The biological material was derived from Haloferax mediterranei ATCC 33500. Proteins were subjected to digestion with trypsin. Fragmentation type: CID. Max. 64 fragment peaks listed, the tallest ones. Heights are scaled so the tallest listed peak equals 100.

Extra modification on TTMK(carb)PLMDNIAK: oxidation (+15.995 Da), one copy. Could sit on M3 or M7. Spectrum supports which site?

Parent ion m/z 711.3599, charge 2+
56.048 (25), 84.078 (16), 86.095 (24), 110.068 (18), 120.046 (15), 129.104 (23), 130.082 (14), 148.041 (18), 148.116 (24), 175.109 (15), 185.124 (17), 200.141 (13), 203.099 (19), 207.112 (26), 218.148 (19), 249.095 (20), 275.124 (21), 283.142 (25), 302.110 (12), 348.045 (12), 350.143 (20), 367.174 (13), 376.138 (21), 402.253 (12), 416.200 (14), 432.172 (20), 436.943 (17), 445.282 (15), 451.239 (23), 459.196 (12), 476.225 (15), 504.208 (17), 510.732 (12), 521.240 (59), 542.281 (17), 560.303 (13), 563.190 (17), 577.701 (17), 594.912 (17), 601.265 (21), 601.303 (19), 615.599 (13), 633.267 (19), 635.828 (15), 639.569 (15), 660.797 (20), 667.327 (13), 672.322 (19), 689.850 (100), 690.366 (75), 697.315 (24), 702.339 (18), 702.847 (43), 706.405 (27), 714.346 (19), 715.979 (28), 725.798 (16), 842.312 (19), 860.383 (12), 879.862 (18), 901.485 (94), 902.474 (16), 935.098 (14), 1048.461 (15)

What is seen for y8(2+) at 451.239, b4 at 521.240 and y8 at 901.485 fits M3 and does not fit M7. The site turns out to be M3: TTM(ox)K(carb)PLMDNIAK.

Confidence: 0.90
Fragment matches: {"218.148": "y2", "445.282": "y4", "560.303": "y5", "901.485": "y8", "451.239": "y8(2+)", "203.099": "b2", "350.143": "b3", "521.240": "b4", "129.104": "y1-H2O", "200.141": "y2-H2O", "601.303": "y10-H2O(2+)", "504.208": "b4-NH3", "601.265": "b5-NH3", "714.346": "b6-NH3", "175.109": "a2", "702.847": "precursor-NH3(2+)", "86.095": "immonium L/I"}